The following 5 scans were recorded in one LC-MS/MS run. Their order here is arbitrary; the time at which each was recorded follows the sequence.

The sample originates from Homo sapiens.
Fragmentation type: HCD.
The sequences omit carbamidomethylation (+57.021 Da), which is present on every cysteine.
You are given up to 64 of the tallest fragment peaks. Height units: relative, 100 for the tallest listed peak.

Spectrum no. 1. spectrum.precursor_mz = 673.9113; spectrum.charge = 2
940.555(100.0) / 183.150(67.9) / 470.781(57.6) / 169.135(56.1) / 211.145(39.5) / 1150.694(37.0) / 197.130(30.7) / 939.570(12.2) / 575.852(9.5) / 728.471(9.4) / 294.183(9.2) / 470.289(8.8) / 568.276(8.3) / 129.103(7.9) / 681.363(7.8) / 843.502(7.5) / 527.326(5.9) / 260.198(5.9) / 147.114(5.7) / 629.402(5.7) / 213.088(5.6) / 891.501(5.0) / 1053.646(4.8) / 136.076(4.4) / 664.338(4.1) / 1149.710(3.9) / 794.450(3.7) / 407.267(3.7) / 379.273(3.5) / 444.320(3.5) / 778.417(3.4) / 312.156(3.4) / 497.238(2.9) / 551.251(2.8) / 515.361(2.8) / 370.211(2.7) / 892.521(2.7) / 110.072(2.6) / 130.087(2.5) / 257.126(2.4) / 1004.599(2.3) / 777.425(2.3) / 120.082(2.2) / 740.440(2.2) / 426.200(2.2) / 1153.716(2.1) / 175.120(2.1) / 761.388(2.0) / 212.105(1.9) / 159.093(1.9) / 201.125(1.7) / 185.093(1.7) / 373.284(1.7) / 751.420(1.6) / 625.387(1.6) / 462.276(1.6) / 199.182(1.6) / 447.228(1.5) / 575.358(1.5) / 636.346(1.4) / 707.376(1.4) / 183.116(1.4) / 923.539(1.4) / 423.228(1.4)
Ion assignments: {"y1 +K": 147.114, "y2 +L": 260.198, "y3 +I": 373.284, "y4 +A": 444.320, "y5 +A": 515.361, "y6 +N": 629.402, "y7 +V": 728.471, "y8 +N(+0.98)": 843.502, "y9 +P": 940.555, "y9++": 470.781, "y10 +L": 1053.646, "y10++": 527.326, "y11 +P": 1150.694, "y11++": 575.852, "y12++ +V": 625.387, "b2 +PV": 197.130, "b3 +P": 294.183, "b4 +L": 407.267, "y1-H2O": 129.103, "y1-NH3": 130.087, "y9-NH3": 923.539, "a2": 169.135, "a4": 379.273, "int. PL-CO": 183.150, "int. PN(+0.98)-CO": 185.093, "int. PL": 211.145, "int. PN(+0.98)": 213.088, "int. NAA": 257.126, "int. PN(+0.98)V": 312.156, "int. NAAI": 370.211, "int. PLPN(+0.98)": 423.228, "int. PN(+0.98)VN": 426.200, "int. PN(+0.98)VNA": 497.238, "int. PN(+0.98)VNAA": 568.276}
Top candidate: PVPLPN(+0.98)VNAAILK (0.99)
Recorded at 62.1 min

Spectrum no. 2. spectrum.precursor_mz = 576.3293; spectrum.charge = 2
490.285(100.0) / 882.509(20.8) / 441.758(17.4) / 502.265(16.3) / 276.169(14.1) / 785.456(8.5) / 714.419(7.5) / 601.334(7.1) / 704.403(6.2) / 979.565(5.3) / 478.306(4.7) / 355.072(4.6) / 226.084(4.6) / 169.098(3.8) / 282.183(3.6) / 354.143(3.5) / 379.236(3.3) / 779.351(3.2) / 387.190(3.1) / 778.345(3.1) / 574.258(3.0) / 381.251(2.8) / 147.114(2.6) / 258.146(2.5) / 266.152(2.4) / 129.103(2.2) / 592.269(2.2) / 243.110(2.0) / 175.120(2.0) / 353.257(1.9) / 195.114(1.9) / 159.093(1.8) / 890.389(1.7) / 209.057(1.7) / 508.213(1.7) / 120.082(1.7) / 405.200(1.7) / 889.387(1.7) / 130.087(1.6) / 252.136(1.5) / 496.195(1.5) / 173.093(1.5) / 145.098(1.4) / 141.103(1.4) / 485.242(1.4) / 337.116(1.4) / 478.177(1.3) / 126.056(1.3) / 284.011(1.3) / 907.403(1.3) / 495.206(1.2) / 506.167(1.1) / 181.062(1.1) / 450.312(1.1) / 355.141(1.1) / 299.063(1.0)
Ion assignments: {"y1 +R": 175.120, "y2 +T": 276.169, "y4 +PE": 502.265, "y5 +V": 601.334, "y6 +L": 714.419, "y7 +A": 785.456, "y8 +P": 882.509, "y8++": 441.758, "y9 +P": 979.565, "y9++": 490.285, "b2 +AT": 173.093, "y4-NH3": 485.242, "b3-H2O": 252.136, "a2": 145.098, "int. PA-CO": 141.103, "int. PA": 169.098, "int. PP": 195.114, "int. PPA": 266.152, "int. PAL": 282.183, "int. PPAL": 379.236, "int. PALV": 381.251, "int. PPALV": 478.306}
Top candidate: ATPPALVPETR (0.99)
Recorded at 41.5 min

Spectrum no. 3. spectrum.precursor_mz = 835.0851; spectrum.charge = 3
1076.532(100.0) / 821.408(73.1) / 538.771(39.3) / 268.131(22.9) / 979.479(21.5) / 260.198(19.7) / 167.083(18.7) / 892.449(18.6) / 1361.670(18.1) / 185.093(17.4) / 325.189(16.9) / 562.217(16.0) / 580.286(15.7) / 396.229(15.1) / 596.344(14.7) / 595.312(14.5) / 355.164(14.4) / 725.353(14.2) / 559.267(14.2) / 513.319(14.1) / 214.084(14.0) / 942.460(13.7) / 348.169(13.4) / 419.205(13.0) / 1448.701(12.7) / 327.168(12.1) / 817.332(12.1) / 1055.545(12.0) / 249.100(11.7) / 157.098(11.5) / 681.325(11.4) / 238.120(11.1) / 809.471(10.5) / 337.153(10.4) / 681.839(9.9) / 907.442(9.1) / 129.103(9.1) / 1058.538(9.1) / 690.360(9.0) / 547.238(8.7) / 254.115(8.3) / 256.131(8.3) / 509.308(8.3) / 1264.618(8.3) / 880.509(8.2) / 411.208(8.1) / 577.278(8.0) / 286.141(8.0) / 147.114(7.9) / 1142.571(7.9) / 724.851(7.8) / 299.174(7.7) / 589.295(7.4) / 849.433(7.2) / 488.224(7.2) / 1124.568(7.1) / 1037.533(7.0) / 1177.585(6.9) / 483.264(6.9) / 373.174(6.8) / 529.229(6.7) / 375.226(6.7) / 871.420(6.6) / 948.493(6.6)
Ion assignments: {"y1 +K": 147.114, "y2 +L": 260.198, "y3 +D": 375.226, "y5 +GY": 595.312, "y7 +PE": 821.408, "y7++": 411.208, "y8 +A": 892.449, "y9 +S": 979.479, "y10 +P": 1076.532, "y10++": 538.771, "y11 +T": 1177.585, "y11++": 589.295, "y12 +S": 1264.618, "y13 +P": 1361.670, "y14 +S": 1448.701, "y14++": 724.851, "b6": 547.238, "b9 +PVQ": 871.420, "b10 +A": 942.460, "b11 +I": 1055.545, "b12 +S": 1142.571, "y1-H2O": 129.103, "y11-H2O++": 580.286, "b3-H2O": 214.084, "b4-H2O": 327.168, "b6-H2O": 529.229, "b8-H2O": 725.353, "b11-H2O": 1037.533, "b12-H2O": 1124.568, "int. SP-CO": 157.098, "int. SP-H2O": 167.083, "int. SP": 185.093, "int. PSA-H2O": 238.120, "int. PSA": 256.131, "int. PST-H2O": 268.131, "int. PST": 286.141, "int. VQA": 299.174, "int. PVQ": 325.189, "int. APEG": 355.164, "int. SPST": 373.174, "int. PVQA": 396.229, "int. PVQAI": 509.308, "int. PEGYD": 562.217, "int. PVQAIS": 596.344}
Top candidate: GSSLDSPVQAISPSTPSAPEGYDLK (0.99)
Recorded at 53.3 min

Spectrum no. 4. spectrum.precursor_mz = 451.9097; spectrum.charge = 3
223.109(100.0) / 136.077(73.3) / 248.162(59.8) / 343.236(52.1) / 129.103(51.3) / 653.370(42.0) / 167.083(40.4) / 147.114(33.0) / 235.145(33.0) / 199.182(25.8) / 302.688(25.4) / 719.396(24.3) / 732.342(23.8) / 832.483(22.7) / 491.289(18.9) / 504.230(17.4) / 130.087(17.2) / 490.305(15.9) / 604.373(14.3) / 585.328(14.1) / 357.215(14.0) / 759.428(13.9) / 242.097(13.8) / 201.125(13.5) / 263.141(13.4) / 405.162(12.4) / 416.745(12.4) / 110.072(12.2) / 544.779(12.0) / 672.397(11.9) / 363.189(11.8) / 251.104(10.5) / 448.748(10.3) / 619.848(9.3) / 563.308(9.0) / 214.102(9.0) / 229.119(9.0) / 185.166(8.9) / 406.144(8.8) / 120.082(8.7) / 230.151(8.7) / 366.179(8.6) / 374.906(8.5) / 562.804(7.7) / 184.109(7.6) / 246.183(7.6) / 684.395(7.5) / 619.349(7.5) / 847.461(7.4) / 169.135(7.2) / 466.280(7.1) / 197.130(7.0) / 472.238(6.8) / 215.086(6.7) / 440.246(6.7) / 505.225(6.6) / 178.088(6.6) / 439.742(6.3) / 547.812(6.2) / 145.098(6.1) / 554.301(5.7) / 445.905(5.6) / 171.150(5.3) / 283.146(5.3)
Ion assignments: {"y1 +K": 147.114, "y2 +T": 248.162, "y3 +D": 363.189, "y4 +K": 491.289, "y5 +I": 604.373, "y5++": 302.688, "y6 +D": 719.396, "y7 +L": 832.483, "y7++": 416.745, "y8++ +V": 466.280, "y9++ +Y": 547.812, "y1-H2O": 129.103, "y1-NH3": 130.087, "y2-H2O": 230.151, "b2-H2O": 242.097, "b3-H2O": 405.162, "b3-NH3": 406.144, "b4-H2O": 504.230, "b6-H2O": 732.342, "b9-H2O++": 544.779, "precursor-H2O+++": 445.905, "int. DIK": 357.215, "imm Y": 136.077}
Top candidate: QMYVLDIKDTK (0.99)
Recorded at 48.3 min

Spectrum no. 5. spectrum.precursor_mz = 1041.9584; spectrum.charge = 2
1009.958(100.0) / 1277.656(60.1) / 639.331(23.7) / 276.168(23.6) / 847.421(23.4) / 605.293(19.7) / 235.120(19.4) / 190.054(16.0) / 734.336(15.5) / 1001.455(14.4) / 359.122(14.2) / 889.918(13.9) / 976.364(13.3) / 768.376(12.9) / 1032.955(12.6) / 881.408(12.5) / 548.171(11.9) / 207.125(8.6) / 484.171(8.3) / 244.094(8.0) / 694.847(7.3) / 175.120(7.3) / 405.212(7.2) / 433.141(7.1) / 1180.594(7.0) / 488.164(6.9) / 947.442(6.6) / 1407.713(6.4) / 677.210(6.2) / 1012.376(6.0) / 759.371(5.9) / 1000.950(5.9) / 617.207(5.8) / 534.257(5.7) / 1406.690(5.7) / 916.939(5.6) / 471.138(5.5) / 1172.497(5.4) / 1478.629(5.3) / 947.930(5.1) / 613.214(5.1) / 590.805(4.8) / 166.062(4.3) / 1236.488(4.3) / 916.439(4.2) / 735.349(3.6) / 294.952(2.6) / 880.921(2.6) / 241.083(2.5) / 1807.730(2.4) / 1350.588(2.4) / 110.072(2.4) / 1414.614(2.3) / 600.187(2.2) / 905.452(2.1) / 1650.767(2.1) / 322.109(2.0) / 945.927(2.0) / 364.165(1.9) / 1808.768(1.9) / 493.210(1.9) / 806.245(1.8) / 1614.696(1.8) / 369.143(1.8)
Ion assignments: {"y1 +R": 175.120, "y2 +T": 276.168, "y3 +E": 405.212, "y4 +E": 534.257, "y5 +A": 605.293, "y6 +E": 734.336, "y7 +L": 847.421, "y10 +HPV": 1180.594, "y10++": 590.805, "y11 +P": 1277.656, "y11++": 639.331, "y12 +E": 1406.690, "y13++ +E": 768.376, "y14 +D": 1650.767, "y15++ +Q": 889.918, "b1 +(+42.01)-M(+15.99)": 190.054, "b3 +DQ": 433.141, "b4 +D": 548.171, "b5 +E": 677.210, "b10": 1236.488, "b12 +LE": 1478.629, "b15 +AEE": 1807.730, "y12-H2O++": 694.847, "y13-H2O++": 759.371, "y15-H2O++": 880.921, "y15-NH3++": 881.408, "b2-CH4SO": 241.083, "b3-CH4SO": 369.143, "b4-CH4SO": 484.171, "b5-CH4SO": 613.214, "b8-CH4SO": 976.364, "b10-CH4SO": 1172.497, "b12-CH4SO": 1414.614, "b14-CH4SO": 1614.696, "precursor-CH4SO++": 1009.958, "precursor-H2O++": 1032.955, "int. PH-CO": 207.125, "int. PH": 235.120, "int. DQ": 244.094, "int. DQD": 359.122, "int. EPH": 364.165, "int. DQDE": 488.164, "int. EEPH": 493.210, "imm H": 110.072}
Top candidate: (+42.01)-M(+15.99)DQDEEPHPVLEAEETR (0.99)
Recorded at 42.4 min